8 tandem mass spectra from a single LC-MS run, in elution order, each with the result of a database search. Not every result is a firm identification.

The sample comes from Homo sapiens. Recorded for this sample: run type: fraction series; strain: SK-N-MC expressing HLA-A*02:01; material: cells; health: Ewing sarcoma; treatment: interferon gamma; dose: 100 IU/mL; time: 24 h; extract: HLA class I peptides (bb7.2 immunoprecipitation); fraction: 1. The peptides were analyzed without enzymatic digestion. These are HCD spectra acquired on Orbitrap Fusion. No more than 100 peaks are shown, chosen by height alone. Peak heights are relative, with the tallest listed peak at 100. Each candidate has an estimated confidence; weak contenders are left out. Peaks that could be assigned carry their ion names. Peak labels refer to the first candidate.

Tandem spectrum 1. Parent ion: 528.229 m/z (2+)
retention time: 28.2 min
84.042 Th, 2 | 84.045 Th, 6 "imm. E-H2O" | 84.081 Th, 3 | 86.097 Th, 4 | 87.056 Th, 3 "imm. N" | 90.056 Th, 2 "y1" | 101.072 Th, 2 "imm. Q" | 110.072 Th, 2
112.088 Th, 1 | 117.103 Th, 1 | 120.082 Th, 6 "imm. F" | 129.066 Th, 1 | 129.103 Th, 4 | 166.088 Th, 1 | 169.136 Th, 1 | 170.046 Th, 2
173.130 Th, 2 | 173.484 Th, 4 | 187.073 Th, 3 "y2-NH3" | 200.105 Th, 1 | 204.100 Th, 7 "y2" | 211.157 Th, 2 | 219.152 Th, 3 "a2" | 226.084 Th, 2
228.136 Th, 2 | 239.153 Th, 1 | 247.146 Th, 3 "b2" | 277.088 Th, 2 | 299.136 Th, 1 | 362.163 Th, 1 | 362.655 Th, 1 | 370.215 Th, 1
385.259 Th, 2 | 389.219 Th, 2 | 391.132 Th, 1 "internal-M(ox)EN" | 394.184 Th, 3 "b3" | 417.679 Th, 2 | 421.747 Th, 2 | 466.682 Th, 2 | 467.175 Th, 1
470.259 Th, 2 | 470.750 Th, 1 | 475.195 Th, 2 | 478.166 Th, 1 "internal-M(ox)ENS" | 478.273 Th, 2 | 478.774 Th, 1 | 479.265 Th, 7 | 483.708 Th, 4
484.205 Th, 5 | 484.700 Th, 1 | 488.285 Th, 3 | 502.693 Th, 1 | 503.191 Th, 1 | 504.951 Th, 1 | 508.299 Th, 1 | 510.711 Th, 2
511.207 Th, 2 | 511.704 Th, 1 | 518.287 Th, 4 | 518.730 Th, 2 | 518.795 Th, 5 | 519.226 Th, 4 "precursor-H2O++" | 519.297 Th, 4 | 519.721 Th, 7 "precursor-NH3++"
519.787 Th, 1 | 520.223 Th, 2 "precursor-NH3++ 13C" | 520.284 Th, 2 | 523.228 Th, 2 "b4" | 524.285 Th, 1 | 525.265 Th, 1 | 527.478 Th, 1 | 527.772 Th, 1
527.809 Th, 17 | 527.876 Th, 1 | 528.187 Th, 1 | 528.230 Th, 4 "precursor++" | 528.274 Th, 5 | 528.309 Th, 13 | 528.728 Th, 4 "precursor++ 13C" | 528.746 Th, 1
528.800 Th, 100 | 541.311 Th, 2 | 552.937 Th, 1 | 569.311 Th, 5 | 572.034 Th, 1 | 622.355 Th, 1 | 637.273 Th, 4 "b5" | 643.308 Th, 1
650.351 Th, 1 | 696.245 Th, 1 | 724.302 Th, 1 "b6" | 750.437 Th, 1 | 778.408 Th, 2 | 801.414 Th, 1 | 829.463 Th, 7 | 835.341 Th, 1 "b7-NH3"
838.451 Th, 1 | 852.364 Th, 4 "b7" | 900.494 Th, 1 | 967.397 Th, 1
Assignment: FVM(ox)ENSQNA
How sure: 95%
Alternative assignments: nothing close
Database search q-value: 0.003; Taxon: Homo sapiens; Measured neutral mass: 1054.443 Da

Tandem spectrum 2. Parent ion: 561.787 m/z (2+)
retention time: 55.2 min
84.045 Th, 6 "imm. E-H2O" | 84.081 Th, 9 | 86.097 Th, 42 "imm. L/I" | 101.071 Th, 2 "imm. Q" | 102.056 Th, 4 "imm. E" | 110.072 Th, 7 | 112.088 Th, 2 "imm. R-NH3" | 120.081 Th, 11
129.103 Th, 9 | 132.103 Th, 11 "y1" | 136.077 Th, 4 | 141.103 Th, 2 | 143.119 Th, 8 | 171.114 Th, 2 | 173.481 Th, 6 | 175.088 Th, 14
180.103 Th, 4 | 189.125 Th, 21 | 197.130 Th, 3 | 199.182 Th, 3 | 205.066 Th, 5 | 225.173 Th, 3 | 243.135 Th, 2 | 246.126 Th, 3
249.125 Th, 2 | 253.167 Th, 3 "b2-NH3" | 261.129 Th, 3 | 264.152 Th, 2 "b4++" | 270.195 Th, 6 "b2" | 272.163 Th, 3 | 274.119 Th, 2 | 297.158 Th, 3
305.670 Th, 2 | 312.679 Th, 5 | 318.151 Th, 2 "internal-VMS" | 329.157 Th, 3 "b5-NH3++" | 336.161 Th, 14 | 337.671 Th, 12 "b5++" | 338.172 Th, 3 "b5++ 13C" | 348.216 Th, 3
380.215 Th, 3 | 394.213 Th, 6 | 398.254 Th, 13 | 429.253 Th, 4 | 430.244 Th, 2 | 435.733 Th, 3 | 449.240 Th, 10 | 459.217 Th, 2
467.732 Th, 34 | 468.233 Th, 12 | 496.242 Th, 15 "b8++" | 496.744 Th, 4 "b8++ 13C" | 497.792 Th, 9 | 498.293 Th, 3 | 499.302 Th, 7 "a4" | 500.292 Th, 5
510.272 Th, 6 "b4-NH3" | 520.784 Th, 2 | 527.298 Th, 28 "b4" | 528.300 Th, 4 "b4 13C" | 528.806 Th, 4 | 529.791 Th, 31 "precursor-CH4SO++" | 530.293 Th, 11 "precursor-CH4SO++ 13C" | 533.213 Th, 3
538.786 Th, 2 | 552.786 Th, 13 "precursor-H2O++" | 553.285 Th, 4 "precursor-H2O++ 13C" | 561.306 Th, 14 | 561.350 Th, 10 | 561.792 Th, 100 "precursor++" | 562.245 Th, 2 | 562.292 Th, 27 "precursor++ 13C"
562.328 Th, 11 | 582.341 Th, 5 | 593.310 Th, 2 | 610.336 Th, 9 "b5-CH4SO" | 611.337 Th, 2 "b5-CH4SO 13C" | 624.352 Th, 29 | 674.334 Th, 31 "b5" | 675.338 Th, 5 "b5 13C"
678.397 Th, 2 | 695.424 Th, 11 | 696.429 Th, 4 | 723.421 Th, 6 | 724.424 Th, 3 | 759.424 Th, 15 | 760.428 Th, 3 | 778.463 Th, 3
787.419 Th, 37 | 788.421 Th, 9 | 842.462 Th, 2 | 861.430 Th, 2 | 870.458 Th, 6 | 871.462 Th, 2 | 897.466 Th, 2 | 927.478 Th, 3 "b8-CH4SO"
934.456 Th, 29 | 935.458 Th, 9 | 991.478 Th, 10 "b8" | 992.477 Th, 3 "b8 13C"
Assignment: RLEQM(ox)VMSI
How sure: 60%
Alternative assignments: MRKLEEM(ox)GL - 10%
Measured neutral mass: 1121.559 Da

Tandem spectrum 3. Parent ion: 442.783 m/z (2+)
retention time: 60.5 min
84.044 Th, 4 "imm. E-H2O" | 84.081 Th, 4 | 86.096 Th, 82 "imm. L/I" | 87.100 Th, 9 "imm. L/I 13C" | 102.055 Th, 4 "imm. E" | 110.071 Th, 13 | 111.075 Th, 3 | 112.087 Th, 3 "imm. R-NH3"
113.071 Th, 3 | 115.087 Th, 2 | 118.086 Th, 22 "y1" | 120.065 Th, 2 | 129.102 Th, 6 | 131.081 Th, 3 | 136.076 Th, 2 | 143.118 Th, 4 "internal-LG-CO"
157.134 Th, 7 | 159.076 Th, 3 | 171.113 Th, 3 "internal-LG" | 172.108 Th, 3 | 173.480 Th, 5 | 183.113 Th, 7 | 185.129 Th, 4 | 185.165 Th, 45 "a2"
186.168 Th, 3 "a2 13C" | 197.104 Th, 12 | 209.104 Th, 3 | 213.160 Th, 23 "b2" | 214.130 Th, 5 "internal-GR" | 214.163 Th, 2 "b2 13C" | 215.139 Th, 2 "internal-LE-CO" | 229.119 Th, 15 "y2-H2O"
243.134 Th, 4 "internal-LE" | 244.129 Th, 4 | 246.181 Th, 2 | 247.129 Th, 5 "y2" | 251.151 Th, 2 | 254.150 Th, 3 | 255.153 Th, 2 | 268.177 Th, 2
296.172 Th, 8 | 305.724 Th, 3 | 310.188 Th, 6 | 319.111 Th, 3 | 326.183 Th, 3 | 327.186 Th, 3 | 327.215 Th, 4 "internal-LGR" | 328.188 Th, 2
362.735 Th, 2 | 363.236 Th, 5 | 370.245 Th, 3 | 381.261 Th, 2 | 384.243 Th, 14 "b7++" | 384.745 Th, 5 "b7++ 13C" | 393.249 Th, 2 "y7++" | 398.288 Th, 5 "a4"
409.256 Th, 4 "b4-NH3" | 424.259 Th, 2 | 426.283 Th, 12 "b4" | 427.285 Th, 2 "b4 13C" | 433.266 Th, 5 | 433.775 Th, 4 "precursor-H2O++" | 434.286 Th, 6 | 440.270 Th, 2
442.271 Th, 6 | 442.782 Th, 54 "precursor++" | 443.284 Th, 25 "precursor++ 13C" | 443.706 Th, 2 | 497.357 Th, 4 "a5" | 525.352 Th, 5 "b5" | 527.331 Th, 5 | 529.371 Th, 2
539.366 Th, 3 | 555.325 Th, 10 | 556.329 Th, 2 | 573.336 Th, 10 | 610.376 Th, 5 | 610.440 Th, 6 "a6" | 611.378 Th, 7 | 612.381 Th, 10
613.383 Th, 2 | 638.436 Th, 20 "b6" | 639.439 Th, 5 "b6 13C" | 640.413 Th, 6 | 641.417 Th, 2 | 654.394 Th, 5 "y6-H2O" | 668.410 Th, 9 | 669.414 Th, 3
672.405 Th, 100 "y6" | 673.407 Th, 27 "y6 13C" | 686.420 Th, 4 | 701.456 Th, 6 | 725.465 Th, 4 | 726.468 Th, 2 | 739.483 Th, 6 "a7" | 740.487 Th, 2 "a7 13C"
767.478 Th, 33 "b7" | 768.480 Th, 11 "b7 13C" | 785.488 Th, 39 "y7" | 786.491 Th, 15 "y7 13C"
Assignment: VLGRVLEV
How sure: 85%
Alternative assignments: nothing close
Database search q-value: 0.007; Taxon: Homo sapiens; Measured neutral mass: 883.551 Da

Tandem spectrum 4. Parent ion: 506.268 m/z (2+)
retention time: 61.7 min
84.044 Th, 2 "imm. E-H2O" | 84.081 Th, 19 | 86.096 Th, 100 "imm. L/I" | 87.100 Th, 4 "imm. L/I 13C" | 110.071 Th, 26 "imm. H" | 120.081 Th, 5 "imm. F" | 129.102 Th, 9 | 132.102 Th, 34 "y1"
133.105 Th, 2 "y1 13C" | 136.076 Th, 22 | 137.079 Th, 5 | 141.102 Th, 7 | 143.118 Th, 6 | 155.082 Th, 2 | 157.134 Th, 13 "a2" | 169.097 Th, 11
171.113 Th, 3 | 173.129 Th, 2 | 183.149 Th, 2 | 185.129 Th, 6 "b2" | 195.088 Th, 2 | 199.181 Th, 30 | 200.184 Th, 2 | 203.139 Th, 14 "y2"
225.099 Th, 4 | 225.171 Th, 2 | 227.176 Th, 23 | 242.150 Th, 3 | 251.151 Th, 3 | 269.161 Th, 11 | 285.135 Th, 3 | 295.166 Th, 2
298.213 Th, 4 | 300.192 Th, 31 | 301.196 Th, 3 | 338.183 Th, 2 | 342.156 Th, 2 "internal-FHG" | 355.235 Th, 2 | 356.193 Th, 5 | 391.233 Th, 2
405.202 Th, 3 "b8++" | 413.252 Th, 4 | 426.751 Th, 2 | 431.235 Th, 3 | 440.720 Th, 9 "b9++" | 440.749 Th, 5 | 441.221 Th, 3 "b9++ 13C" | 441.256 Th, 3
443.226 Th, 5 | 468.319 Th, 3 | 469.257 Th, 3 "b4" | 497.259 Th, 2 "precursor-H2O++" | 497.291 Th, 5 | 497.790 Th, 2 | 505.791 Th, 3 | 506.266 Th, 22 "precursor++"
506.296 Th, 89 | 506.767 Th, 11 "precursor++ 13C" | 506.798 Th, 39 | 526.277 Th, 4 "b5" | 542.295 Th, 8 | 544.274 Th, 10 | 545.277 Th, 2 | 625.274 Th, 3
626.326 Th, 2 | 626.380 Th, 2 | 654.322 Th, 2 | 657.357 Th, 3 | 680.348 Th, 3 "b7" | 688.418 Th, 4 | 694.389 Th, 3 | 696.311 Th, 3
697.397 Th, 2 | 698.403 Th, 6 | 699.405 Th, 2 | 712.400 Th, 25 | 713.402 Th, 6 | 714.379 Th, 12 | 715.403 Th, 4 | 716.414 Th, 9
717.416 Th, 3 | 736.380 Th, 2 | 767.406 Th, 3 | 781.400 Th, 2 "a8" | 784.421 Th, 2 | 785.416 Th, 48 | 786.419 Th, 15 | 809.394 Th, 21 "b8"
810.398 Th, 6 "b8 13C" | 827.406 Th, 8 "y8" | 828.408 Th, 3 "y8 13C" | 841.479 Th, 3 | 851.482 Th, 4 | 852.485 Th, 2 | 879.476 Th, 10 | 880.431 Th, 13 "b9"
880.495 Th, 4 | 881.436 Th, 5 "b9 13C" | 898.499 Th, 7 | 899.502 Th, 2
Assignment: ALFHGPGEAL
How sure: 85%
Alternative assignments: nothing close
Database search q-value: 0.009; Taxon: Homo sapiens; Measured neutral mass: 1010.521 Da

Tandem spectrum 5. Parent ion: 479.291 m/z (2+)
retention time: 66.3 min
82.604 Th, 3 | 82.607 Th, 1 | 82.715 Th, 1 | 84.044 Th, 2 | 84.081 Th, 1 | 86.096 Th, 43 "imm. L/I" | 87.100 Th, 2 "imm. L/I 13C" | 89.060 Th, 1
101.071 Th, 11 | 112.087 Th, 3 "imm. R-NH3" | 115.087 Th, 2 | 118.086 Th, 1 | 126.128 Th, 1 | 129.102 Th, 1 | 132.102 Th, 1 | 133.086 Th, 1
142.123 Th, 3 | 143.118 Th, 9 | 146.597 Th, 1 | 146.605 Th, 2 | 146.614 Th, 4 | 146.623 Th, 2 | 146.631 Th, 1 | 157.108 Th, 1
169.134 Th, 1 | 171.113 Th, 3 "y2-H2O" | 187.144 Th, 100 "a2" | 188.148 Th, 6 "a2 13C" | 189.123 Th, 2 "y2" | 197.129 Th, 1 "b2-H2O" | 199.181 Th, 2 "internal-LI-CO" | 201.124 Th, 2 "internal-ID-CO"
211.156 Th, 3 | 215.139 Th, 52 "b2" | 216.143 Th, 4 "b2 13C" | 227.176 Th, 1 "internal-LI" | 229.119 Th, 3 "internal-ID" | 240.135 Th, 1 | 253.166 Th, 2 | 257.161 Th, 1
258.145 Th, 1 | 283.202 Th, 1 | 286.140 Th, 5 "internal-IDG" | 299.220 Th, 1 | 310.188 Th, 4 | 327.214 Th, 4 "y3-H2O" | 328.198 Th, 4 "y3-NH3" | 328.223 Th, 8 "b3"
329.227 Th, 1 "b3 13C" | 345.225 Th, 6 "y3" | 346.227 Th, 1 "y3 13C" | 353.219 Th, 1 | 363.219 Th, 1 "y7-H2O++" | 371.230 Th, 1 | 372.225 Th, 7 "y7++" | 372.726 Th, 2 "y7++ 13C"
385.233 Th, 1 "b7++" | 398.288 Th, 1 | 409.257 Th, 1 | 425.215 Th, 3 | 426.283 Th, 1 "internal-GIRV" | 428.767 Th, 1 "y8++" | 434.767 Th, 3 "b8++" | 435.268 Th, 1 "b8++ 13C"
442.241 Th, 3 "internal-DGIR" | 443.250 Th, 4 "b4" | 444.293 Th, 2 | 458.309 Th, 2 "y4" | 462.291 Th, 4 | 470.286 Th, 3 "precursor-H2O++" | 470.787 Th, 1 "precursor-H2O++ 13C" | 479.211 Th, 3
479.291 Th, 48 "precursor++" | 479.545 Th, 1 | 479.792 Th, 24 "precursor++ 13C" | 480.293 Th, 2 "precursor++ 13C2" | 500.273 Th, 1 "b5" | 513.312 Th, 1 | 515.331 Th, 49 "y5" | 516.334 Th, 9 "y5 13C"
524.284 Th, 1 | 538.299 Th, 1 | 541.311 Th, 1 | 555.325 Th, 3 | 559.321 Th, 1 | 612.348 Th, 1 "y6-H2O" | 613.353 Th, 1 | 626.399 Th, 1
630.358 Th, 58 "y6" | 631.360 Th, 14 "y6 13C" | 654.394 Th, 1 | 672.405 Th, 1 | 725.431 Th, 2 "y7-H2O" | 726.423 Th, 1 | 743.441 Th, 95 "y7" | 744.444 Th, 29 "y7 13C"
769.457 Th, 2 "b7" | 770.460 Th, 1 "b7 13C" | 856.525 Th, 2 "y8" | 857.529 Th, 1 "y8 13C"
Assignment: TLIDGIRVA
How sure: 90%
Alternative assignments: nothing close
Measured neutral mass: 956.567 Da

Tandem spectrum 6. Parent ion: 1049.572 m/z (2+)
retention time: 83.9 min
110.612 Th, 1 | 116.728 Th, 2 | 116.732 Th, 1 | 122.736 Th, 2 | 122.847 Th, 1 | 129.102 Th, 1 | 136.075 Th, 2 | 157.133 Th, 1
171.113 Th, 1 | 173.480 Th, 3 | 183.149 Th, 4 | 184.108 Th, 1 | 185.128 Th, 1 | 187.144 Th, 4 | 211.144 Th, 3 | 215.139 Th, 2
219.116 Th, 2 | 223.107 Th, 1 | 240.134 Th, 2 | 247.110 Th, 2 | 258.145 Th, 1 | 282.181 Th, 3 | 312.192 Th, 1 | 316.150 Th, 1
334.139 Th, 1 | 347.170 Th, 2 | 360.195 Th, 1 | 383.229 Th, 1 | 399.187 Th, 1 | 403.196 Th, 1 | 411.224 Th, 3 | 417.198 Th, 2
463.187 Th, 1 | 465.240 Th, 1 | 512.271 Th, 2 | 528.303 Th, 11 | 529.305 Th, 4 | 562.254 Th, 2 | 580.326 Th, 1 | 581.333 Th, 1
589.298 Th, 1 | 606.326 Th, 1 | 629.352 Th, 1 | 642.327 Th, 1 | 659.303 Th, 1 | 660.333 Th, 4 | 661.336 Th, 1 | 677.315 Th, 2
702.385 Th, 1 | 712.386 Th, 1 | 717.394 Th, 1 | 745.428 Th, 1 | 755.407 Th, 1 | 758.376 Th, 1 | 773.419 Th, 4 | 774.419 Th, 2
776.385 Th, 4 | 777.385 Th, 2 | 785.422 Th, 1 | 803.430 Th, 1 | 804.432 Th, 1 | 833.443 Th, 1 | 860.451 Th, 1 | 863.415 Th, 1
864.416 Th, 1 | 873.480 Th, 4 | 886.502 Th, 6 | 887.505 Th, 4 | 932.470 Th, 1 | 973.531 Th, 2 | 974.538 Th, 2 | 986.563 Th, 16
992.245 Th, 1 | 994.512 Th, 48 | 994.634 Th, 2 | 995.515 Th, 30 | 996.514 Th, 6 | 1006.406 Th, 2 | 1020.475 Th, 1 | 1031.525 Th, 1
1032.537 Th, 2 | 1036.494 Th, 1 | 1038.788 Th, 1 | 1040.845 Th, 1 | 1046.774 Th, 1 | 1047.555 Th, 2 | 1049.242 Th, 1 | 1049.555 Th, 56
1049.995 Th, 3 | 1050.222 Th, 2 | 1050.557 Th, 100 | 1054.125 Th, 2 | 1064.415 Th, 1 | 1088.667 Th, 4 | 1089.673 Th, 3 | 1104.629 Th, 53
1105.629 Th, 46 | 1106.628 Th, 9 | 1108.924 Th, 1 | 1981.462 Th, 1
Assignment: none found
Measured neutral mass: 2097.129 Da

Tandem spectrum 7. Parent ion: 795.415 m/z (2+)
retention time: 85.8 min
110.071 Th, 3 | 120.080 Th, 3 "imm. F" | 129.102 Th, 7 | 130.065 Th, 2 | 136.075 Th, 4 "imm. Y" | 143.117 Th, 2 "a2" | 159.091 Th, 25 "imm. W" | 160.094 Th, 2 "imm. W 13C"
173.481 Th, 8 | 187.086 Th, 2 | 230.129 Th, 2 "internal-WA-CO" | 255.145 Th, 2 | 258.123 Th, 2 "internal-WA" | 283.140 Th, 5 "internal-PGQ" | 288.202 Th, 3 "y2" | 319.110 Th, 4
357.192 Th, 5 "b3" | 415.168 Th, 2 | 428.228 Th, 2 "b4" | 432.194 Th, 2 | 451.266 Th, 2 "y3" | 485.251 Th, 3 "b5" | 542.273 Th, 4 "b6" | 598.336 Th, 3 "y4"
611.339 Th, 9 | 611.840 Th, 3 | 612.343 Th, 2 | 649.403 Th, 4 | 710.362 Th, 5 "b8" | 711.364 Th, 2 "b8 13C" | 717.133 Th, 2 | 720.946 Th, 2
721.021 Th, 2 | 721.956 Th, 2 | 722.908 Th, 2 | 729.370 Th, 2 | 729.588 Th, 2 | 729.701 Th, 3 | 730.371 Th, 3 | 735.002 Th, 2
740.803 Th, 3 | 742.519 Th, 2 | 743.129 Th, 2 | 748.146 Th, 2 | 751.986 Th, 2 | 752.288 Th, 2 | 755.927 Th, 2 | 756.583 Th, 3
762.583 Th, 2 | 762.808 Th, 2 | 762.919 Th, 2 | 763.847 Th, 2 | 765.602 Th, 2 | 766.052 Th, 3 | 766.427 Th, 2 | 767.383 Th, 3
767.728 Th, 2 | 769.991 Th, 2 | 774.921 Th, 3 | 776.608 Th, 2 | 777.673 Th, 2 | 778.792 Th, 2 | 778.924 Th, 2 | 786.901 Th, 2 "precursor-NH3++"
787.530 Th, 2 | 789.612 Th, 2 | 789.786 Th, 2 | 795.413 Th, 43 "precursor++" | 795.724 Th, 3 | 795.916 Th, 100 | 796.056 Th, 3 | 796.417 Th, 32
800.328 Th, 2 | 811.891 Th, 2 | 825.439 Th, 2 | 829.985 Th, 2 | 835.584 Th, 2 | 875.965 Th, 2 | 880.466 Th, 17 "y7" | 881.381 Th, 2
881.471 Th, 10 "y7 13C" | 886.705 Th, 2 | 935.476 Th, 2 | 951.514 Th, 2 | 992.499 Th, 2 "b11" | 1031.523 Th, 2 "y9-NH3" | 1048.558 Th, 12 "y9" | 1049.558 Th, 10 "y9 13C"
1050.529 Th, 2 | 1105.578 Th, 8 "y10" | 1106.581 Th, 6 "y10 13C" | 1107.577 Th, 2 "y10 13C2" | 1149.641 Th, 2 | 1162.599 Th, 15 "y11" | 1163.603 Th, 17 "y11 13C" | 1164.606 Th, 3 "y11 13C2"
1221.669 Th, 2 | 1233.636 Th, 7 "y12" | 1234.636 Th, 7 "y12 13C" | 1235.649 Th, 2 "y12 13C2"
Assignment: GLWAGGPAPGQFYRI
How sure: 99%
Alternative assignments: nothing close
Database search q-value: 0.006; Taxon: Homo sapiens; Measured neutral mass: 1588.815 Da

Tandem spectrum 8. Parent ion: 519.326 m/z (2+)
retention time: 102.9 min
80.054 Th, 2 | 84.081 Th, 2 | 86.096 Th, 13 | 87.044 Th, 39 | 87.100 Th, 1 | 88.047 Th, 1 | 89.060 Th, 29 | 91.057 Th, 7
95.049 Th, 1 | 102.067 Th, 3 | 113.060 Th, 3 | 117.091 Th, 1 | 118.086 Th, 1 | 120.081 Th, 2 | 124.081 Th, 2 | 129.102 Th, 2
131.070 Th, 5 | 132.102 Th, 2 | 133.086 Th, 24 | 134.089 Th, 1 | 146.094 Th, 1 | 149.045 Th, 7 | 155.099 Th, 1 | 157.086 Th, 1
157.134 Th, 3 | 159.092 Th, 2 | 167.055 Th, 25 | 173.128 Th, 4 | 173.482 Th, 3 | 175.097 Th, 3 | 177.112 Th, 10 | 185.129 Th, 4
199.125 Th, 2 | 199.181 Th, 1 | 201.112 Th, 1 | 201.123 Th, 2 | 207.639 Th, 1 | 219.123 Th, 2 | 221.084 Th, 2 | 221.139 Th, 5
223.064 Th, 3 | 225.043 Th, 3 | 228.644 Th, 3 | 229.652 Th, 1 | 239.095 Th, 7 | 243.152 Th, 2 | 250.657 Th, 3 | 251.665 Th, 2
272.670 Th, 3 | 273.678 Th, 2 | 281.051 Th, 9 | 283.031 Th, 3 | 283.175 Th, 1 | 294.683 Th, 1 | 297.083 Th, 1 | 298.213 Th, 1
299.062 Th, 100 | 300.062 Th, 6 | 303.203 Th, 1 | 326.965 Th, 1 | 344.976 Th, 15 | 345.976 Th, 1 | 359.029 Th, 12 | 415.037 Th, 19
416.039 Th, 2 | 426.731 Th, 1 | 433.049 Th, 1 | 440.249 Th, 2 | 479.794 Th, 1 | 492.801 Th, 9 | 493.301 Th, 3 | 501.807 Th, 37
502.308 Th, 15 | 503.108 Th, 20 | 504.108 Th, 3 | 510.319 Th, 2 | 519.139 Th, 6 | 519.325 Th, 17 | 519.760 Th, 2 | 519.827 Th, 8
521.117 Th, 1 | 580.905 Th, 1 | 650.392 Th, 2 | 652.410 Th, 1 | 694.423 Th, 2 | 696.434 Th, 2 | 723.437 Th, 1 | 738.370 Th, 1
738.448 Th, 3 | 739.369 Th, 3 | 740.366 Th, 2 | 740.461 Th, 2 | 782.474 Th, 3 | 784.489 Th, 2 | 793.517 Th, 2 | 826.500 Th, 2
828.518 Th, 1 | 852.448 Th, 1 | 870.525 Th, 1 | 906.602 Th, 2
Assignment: unassigned
Measured neutral mass: 1036.637 Da